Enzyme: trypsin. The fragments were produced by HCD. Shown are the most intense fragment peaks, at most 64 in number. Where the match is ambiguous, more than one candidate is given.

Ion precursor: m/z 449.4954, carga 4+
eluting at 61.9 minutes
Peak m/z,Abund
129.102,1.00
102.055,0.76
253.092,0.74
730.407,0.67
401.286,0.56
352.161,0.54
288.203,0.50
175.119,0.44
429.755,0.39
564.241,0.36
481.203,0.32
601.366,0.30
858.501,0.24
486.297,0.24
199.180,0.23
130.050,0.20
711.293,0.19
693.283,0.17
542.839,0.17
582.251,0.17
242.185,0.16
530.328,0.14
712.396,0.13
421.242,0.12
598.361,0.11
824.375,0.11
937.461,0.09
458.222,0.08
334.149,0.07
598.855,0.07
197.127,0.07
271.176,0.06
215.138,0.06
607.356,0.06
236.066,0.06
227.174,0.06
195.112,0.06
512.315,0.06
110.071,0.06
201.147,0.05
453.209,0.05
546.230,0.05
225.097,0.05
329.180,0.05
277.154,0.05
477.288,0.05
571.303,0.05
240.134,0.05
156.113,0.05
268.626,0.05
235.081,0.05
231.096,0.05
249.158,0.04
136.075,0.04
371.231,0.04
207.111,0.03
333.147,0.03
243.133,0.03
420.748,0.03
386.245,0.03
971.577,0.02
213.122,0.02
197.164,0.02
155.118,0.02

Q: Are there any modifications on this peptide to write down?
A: None.

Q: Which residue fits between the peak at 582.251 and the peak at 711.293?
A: The gap amounts to 129.042; the matching residue is glutamate (E) at residue mass 129.043.

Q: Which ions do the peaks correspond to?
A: 102.055 is immonium E; 110.071 is immonium H; 175.119 is y(1); 199.180 is LL-CO internal; 201.147 is y(3)(2+); 215.138 is EL-CO internal; 225.097 is a(2); 227.174 is LL internal; 231.096 is ET internal; 235.081 is b(2)-H2O; 242.185 is LK internal; 243.133 is EL internal; 253.092 is b(2); 271.176 is y(2)-NH3; 288.203 is y(2); 329.180 is KEA internal; 334.149 is b(3)-H2O; 352.161 is b(3); 401.286 is y(3); 420.748 is y(7)-H2O(2+); 421.242 is y(7)-NH3(2+); 429.755 is y(7)(2+); 453.209 is a(4); 458.222 is KEAE internal; 477.288 is y(8)-H2O(2+); 481.203 is b(4); 486.297 is y(8)(2+); 512.315 is y(4)-H2O; 530.328 is y(4); 542.839 is y(9)(2+); 564.241 is b(5)-H2O; 582.251 is b(5); 601.366 is y(5); 607.356 is y(10)(2+); 693.283 is b(6)-H2O; 711.293 is b(6); 712.396 is y(6)-H2O; 730.407 is y(6); 824.375 is b(7); 858.501 is y(7); 937.461 is b(8); 971.577 is y(8)

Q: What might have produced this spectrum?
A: {"DHVETELLKEAELIR": "99%"}

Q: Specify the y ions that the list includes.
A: y1, y2, y3, y4, y5, y6, y7, y8, y9 and y10.